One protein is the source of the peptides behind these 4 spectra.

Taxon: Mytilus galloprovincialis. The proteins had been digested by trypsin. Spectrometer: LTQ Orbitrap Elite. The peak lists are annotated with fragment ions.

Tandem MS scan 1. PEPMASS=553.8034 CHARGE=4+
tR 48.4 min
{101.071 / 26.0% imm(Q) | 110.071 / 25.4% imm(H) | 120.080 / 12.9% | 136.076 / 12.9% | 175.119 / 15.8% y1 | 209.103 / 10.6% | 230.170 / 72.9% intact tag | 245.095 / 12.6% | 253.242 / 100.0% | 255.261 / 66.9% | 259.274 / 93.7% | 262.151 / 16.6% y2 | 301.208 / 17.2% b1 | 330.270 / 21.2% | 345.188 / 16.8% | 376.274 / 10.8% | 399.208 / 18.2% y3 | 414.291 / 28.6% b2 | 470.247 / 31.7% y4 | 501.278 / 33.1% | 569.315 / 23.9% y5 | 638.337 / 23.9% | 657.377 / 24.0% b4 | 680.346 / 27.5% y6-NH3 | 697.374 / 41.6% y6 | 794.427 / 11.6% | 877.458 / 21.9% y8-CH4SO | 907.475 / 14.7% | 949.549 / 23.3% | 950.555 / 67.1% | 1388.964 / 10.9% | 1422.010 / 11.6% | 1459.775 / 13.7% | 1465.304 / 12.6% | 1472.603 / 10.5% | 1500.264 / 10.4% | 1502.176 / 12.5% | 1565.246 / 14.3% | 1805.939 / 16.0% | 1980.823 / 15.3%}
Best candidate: (tmt)-AIQDK(tmt)EQPM(ox)QVAHSR, very strong

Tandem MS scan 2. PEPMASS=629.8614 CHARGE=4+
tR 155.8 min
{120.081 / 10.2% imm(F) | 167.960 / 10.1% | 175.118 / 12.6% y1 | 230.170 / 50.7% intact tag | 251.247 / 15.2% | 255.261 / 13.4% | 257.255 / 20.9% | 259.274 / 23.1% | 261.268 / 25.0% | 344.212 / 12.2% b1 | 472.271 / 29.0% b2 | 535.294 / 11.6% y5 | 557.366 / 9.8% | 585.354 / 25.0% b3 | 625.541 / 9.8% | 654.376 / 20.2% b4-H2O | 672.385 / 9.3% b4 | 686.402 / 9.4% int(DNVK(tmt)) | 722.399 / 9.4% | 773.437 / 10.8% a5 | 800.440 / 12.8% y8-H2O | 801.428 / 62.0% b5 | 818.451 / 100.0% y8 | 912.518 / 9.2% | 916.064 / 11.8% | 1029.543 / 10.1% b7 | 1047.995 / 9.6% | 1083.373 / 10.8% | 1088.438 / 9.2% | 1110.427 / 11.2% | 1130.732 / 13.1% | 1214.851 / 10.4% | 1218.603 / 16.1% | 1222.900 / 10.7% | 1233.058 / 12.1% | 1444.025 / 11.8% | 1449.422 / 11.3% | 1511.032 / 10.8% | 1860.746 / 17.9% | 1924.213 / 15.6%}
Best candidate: (tmt)-NQLSELDNVK(tmt)VPSVFAAAR, very strong

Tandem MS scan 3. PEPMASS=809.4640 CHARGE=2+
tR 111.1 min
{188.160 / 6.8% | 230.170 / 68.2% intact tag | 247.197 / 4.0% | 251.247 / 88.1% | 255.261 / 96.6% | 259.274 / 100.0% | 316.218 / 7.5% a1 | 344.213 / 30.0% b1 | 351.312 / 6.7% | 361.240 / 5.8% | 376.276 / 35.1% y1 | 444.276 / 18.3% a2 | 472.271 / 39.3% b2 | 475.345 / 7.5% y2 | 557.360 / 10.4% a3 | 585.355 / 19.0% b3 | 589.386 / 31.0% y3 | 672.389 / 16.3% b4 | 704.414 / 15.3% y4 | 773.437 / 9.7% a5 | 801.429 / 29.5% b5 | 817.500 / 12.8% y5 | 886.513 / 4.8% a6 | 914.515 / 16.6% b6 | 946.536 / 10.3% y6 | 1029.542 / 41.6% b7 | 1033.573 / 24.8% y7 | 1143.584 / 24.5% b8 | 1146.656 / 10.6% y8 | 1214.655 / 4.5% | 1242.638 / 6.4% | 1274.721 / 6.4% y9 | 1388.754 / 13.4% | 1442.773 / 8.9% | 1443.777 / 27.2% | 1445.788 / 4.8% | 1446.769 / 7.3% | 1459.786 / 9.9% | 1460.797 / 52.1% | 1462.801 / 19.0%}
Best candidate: (tmt)-NQLSELDNVK(tmt), very strong

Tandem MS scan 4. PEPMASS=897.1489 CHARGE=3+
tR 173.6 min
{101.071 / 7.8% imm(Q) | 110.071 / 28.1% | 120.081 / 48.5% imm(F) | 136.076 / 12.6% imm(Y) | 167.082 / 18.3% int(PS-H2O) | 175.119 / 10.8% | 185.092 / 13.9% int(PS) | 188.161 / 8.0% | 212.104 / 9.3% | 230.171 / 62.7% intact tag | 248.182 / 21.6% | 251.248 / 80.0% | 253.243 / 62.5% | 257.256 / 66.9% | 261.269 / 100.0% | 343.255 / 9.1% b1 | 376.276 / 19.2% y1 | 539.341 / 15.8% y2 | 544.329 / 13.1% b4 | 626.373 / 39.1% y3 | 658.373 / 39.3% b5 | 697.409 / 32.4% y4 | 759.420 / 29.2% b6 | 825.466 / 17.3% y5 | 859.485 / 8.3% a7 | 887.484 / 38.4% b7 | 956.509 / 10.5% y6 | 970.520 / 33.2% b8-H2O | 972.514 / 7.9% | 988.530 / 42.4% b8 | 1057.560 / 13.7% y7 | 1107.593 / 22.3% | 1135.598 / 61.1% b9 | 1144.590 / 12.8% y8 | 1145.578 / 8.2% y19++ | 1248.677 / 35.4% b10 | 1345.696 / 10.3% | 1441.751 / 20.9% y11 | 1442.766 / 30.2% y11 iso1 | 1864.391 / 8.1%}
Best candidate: (tmt)-LGGSNTQTFLPSISTMQASYK(tmt), very strong

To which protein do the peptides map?
Tektin (MGAL_10B026084, A0A8B6GHQ1).

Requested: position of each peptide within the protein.
LGGSNTQTFLPSISTMQASYK (52-72), NQLSELDNVK (121-130), NQLSELDNVKVPSVFAAAR (121-139), AIQDKEQPMQVAHSR (437-451).

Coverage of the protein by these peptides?
55 of 541 residues (10%).